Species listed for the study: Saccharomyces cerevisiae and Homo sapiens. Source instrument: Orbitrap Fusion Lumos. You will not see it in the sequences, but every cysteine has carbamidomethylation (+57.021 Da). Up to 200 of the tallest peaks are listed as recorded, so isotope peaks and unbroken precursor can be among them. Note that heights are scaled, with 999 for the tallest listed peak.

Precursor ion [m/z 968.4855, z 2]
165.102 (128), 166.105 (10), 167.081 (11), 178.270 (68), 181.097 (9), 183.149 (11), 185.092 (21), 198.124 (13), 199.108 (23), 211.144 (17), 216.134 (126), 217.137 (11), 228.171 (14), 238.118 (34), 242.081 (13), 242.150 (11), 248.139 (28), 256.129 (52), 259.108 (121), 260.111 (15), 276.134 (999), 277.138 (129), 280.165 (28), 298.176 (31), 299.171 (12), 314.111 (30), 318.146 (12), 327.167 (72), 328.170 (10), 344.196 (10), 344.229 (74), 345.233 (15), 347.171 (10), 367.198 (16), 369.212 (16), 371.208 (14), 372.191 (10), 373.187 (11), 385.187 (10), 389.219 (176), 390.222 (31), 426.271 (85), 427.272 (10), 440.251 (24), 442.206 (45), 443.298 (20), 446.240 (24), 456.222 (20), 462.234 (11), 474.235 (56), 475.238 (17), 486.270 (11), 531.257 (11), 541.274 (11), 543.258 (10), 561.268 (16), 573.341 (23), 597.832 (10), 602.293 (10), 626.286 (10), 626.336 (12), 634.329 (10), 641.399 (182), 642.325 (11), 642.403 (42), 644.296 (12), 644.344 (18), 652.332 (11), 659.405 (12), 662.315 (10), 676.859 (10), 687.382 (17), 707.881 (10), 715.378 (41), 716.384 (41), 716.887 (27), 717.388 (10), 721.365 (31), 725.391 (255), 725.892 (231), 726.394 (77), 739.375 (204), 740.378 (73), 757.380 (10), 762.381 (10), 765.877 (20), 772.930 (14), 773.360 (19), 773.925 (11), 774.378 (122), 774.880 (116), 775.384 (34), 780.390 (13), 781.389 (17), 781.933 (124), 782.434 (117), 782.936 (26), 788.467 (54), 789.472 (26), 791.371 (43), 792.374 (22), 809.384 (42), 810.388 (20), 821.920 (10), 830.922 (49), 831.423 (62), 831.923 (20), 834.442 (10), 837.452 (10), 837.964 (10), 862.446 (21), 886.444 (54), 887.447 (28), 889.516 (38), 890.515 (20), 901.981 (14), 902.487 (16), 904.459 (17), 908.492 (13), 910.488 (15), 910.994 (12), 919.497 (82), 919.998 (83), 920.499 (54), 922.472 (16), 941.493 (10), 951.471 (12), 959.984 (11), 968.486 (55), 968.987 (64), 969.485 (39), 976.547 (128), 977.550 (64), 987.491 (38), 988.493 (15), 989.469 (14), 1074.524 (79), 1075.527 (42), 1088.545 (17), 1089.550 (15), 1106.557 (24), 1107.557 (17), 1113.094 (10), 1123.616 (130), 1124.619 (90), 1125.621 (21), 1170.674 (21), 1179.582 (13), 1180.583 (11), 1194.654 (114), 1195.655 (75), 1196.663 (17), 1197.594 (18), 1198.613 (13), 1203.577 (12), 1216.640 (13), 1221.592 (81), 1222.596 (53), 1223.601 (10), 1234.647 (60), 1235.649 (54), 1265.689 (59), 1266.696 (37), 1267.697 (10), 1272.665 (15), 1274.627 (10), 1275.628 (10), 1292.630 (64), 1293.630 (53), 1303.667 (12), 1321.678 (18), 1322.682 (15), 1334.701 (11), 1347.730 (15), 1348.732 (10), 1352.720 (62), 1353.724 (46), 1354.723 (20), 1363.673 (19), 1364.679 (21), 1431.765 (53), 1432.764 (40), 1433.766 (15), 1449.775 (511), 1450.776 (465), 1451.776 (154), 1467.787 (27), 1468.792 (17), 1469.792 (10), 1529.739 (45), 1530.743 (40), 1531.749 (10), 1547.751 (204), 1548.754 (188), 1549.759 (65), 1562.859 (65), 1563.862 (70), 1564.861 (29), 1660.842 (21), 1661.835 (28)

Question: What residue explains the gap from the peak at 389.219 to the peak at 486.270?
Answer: The interval measures 97.051 and matches proline (P), residue mass 97.053.

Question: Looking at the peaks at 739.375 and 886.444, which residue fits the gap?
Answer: The spacing of 147.069 matches phenylalanine (F), whose residue mass is 147.068.

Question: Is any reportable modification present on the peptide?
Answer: Yes. Modification list: phosphorylation on S16.

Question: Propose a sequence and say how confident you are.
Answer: FQLPSAAFSTFPTVKS(ph)K
Probability: 0.99

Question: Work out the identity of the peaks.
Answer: 167.081 internal PS-H2O, 181.097 internal PT-H2O, 183.149 internal LP-CO, 185.092 internal PS, 199.108 internal PT, 211.144 internal LP, 216.134 y2-H3PO4, 217.137 y2-H3PO4 isotope, 228.171 internal VK, 238.118 internal PSA-H2O, 242.150 internal QL, 248.139 a2, 256.129 internal PSA, 259.108 b2-NH3, 260.111 b2-NH3 isotope, 276.134 b2, 277.138 b2 isotope, 280.165 internal LPS-H2O, 298.176 internal LPS, 314.111 y2, 327.167 internal PSAA, 328.170 internal PSAA isotope, 344.229 y3-H3PO4, 345.233 y3-H3PO4 isotope, 369.212 internal LPSA, 371.208 b3-H2O, 372.191 b3-NH3, 389.219 b3, 390.222 b3 isotope, 426.271 internal PTVK, 427.272 internal PTVK isotope, 442.206 y3, 443.298 y4-H3PO4, 474.235 internal PSAAF, 475.238 internal PSAAF isotope, 486.270 b4, 541.274 y4, 561.268 internal PSAAFS, 597.832 y11-H3PO4 2+, 602.293 y10-H2O 2+, 626.336 b6-H2O, 641.399 y6-H3PO4, 642.325 y5, 642.403 y6-H3PO4 isotope, 644.344 b6, 676.859 y13-H3PO4 2+, 687.382 a7, 715.378 b7, 721.365 y6-H2O, 725.391 y14-H3PO4 2+, 725.892 y14-H3PO4 2+ isotope, 726.394 y14-H3PO4 2+ 2nd isotope, 739.375 y6, 740.378 y6 isotope, 774.378 y14 2+, 774.880 y14 2+ isotope, 775.384 y14 2+ 2nd isotope, 781.933 y15-H3PO4 2+, 782.434 y15-H3PO4 2+ isotope, 782.936 y15-H3PO4 2+ 2nd isotope, 788.467 y7-H3PO4, 789.472 y7-H3PO4 isotope, 821.920 y15-H2O 2+, 830.922 y15 2+, 831.423 y15 2+ isotope, 831.923 y15 2+ 2nd isotope, 834.442 a8, 862.446 b8, 886.444 y7, 887.447 y7 isotope, 889.516 y8-H3PO4, 890.515 y8-H3PO4 isotope, 919.497 p-H3PO4 2+, 919.998 p-H3PO4 2+ isotope, 920.499 p-H3PO4 2+ 2nd isotope, 968.486 p 2+, 968.987 p 2+ isotope, 969.485 p 2+ 2nd isotope, 976.547 y9-H3PO4, 977.550 y9-H3PO4 isotope, 987.491 y8, 988.493 y8 isotope, 1074.524 y9, 1075.527 y9 isotope, 1123.616 y10-H3PO4, 1124.619 y10-H3PO4 isotope, 1125.621 y10-H3PO4 2nd isotope, 1179.582 b11-H2O, 1180.583 b11-H2O isotope, 1194.654 y11-H3PO4, 1195.655 y11-H3PO4 isotope, 1196.663 y11-H3PO4 2nd isotope, 1197.594 b11, 1198.613 b11 isotope, 1203.577 y10-H2O, 1221.592 y10, 1222.596 y10 isotope, 1223.601 y10 2nd isotope, 1265.689 y12-H3PO4, 1266.696 y12-H3PO4 isotope, 1267.697 y12-H3PO4 2nd isotope, 1274.627 y11-H2O, 1275.628 y11-H2O isotope, 1292.630 y11, 1293.630 y11 isotope, 1352.720 y13-H3PO4, 1353.724 y13-H3PO4 isotope, 1354.723 y13-H3PO4 2nd isotope, 1363.673 y12, 1364.679 y12 isotope, 1449.775 y14-H3PO4, 1450.776 y14-H3PO4 isotope, 1451.776 y14-H3PO4 2nd isotope, 1529.739 y14-H2O, 1530.743 y14-H2O isotope, 1531.749 y14-H2O 2nd isotope, 1547.751 y14, 1548.754 y14 isotope, 1549.759 y14 2nd isotope, 1562.859 y15-H3PO4, 1563.862 y15-H3PO4 isotope, 1564.861 y15-H3PO4 2nd isotope, 1660.842 y15, 1661.835 y15 isotope

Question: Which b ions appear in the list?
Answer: b2, b3, b4, b6, b7, b8 and b11.

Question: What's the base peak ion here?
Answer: The peak at m/z 276.134 comes from b2, that is, the first 2 residues (FQ), charge 1+.

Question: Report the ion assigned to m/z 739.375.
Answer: Ion y6 is the peak at m/z 739.375: the last 6 residues (PTVKSK), charge 1+.